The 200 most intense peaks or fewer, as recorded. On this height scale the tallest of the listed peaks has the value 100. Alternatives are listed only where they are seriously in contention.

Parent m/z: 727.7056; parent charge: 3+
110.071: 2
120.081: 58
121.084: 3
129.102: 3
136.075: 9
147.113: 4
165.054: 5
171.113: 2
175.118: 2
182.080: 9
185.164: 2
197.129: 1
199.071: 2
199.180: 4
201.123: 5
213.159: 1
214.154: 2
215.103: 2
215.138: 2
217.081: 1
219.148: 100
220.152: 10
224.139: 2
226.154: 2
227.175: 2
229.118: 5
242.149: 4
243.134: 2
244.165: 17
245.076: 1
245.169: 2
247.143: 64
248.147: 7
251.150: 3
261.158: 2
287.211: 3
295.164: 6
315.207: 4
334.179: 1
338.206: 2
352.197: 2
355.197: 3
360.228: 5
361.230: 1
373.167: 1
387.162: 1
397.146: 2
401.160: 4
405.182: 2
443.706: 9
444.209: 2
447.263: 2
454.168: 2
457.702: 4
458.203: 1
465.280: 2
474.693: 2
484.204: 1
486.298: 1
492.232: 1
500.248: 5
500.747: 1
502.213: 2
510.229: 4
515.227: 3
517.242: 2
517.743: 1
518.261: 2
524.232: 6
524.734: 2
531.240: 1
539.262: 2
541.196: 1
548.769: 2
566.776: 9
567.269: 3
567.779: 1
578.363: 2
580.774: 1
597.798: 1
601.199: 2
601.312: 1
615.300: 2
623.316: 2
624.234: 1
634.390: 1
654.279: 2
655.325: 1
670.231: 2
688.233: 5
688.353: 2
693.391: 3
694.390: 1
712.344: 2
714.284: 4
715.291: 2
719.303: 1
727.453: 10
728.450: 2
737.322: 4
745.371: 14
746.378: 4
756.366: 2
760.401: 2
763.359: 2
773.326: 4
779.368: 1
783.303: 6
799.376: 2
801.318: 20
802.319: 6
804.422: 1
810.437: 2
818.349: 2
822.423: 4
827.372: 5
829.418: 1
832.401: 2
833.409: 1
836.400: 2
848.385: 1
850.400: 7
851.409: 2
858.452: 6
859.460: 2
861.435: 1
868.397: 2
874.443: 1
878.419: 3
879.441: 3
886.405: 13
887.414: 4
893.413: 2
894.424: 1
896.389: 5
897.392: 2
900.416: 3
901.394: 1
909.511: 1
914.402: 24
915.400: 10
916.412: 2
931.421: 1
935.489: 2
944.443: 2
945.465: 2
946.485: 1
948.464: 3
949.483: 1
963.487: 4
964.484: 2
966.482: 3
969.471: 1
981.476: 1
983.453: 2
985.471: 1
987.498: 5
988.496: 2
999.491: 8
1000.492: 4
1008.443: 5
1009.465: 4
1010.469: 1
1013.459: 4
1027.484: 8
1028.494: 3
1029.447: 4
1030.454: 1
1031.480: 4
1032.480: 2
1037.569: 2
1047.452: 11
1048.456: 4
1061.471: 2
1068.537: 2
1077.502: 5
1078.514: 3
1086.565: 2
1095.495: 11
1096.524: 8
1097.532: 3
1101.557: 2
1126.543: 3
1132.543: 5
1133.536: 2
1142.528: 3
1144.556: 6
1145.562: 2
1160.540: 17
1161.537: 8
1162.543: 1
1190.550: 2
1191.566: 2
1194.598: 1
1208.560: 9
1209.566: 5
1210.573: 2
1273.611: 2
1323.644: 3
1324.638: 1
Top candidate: LHTLLDEGSEVELGSDLEPK
Match confidence: good
Competing matches: nothing close
Modified residues: none; Intensity explained: 14%; Bond coverage: 17 of 19; Neutral mass: 2180.095 Da; Residues the ladder does not order: L1-H2, L17-E18
Interpreted peaks:
147.113: y1
244.165: y2
486.298: y4
601.312: y5
688.353: y6
745.371: y7
858.452: y8
987.498: y9
1086.565: y10
251.150: b2
352.197: b3
465.280: b4
578.363: b5
693.391: b6
822.423: b7
879.441: b8
966.482: b9
1194.598: b11
597.798: b11++
1323.644: b12
969.471: b18++
129.102: y1-H2O
226.154: y2-H2O
355.197: y3-H2O
850.400: y16-NH3++
447.263: b4-H2O
224.139: b4-H2O++
804.422: b7-H2O
861.435: b8-H2O
948.464: b9-H2O
1077.502: b10-H2O
539.262: b10-H2O++
110.071: imm(H)
245.169: y2 isotope
694.390: b6 isotope
746.378: y7 isotope
859.460: y8 isotope
988.496: y9 isotope
1078.514: b10-H2O isotope
1324.638: b12 isotope

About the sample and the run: The digestion used trypsin. Which instrument and fragmentation? Q Exactive and HCD.